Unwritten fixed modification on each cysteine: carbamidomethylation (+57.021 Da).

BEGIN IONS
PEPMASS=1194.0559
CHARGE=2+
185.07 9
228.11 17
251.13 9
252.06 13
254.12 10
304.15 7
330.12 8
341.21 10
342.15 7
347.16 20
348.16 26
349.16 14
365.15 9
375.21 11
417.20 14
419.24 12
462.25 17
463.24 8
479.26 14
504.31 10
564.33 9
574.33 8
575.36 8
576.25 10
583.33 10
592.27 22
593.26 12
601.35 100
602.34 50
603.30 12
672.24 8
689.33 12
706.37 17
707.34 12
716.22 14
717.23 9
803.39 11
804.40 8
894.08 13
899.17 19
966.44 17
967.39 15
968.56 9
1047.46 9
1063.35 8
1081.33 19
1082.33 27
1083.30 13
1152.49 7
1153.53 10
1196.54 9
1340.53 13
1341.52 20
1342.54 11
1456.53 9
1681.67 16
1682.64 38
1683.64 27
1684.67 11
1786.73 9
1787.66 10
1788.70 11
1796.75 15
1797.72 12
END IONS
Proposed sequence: DK[Label:13C(6)15N(2)]LNINPEDGMADYSDPSYVK[Label:13C(6)15N(2)]
P(correct): 99%
Elemental formula: C90[13C]12H155N21[15N]4O38S | Error: +0.1 ppm | Bond coverage: 14 of 20 | From protein: Cell division cycle 5-like protein (CDC5L, Q99459) | Residues: 446-466 | Protein's organism: Homo sapiens | Observed mass: 2386.097 Da | Order not shown by the fragments: D1-K2, P7-D9, G10-M11, Y14-S15, V20-K21
Annotation: 254.12 [y2 +VK[Label:13C(6)15N(2)]]; 417.20 [y3 +Y]; 504.31 [y4 +S]; 601.35 [y5 +P]; 716.22 [y6 +D]; 966.44 [y8 +YS]; 1081.33 [y9 +D]; 1152.49 [y10 +A]; 1340.53 [y12 +GM]; 1681.67 [y15 +PED]; 252.06 [b2 +DK[Label:13C(6)15N(2)]]; 365.15 [b3 +L]; 479.26 [b4 +N]; 592.27 [b5 +I]; 706.37 [b6 +N]; 1047.46 [b9 +PED]; 1786.73 [b16]; 894.08 [b16²⁺]; 583.33 [y5-H2O]; 1063.35 [y9-H2O]; 347.16 [b3-H2O]; 348.16 [b3-NH3]; 462.25 [b4-NH3]; 574.33 [b5-H2O]; 689.33 [b6-NH3]; 564.33 [a5]; 803.39 [y7 or b7]; 602.34 [y5+i]; 1787.66 [b16+i]

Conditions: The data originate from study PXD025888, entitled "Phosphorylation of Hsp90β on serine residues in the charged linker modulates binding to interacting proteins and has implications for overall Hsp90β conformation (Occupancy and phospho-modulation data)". The sample under study is from Homo sapiens. These spectra were measured on Orbitrap Fusion. The fragment scans are low resolution (about ±0.5 m/z).